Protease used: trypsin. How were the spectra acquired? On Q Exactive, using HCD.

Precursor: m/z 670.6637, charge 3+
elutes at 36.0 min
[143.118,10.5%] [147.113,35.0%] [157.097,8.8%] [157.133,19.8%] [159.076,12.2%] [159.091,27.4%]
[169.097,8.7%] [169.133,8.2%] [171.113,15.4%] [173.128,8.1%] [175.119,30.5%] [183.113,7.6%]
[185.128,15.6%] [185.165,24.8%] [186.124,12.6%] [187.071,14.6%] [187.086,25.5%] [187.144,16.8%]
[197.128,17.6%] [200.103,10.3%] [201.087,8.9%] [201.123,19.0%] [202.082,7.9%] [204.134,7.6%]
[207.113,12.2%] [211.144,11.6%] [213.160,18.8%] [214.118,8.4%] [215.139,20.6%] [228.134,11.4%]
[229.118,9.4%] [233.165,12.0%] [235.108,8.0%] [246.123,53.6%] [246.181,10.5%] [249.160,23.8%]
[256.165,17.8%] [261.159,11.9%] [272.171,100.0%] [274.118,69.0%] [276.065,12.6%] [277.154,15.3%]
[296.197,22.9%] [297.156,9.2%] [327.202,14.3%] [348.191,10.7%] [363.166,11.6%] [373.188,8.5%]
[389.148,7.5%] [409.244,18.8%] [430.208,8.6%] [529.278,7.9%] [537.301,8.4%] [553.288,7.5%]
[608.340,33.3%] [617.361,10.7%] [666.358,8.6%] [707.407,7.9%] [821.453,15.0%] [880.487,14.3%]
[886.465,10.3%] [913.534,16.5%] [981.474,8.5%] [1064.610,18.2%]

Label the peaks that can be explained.
y1 +K 147.11
y2 +V 246.18
y3 +Y 409.24
y4 +Q 537.30
y5 +A 608.34
y6 +V 707.41
y7 +N 821.45
y8 +C[Carbamidomethyl] 981.47
b2 +SW 274.12
b3 +V 373.19
b4 +G 430.21
b5 +V 529.28
a2 246.12
int VGV 256.17
int GVVA 327.20
int AQY 363.17
imm. W 159.09

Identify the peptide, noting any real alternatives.
SWVGVVAENSC[Carbamidomethyl]NVAQYVK
P(correct): 99%
Other possibilities: none

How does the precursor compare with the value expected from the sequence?
Calculated m/z: 670.6632; error: +0.8 ppm.

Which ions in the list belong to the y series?
y1, y2, y3, y4, y5, y6, y7 and y8.

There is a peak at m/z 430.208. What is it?
Peak m/z 430.208 -> b4: the first 4 residues (SWVG), charge 1+.